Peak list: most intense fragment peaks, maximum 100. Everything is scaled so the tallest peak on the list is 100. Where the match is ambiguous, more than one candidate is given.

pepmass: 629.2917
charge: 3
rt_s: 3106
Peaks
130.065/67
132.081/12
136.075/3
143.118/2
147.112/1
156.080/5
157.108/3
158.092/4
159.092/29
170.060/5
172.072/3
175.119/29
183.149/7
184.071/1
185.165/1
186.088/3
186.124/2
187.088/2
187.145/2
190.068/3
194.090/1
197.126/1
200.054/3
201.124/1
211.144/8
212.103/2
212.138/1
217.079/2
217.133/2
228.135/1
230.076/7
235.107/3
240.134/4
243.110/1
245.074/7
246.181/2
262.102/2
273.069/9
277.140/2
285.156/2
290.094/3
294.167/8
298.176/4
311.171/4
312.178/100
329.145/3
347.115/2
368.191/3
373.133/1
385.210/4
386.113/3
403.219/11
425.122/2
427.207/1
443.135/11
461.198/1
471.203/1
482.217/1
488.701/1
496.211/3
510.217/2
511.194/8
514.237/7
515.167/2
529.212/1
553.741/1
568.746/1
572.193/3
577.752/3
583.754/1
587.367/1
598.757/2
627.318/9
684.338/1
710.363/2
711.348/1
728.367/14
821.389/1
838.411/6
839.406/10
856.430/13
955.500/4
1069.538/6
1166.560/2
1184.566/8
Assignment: WCGANGIDNVQTLSDHR - 99%
Modified residues: none; Theoretical neutral mass: 1884.8537 Da; Mass error: -0.2 ppm; Intensity explained: 55%; Bonds covered: 12 of 16; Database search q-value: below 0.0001; Protein match: Thiol peroxidase (tpx, A0A0B6AM22)
Explained peaks: y1 at 175.12, y2 at 312.18, y3 at 427.21, y4 at 514.24, y5 at 627.32, y6 at 728.37, y7 at 856.43, y8 at 955.50, y9 at 1069.54, y10 at 1184.57, b2 at 290.09, b3 at 347.12, y1-H2O at 157.11, y1-NH3 at 158.09, y2-H2O at 294.17, y6-H2O at 710.36, y6-NH3 at 711.35, y7-H2O at 838.41, y7-NH3 at 839.41, y10-H2O at 1166.56, b5-NH3 at 515.17, b6-NH3 at 572.19, a2 at 262.10, int NG at 172.07, int AN at 186.09, int LS at 201.12, int VQ at 228.14, int DN at 230.08, int GAN at 243.11, int NGI at 285.16, int DNV at 329.15, immonium W at 159.09

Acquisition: The specimen is from Priestia megaterium NBRC 15308 = ATCC 14581. Digestion was done with trypsin. MS used: Q Exactive.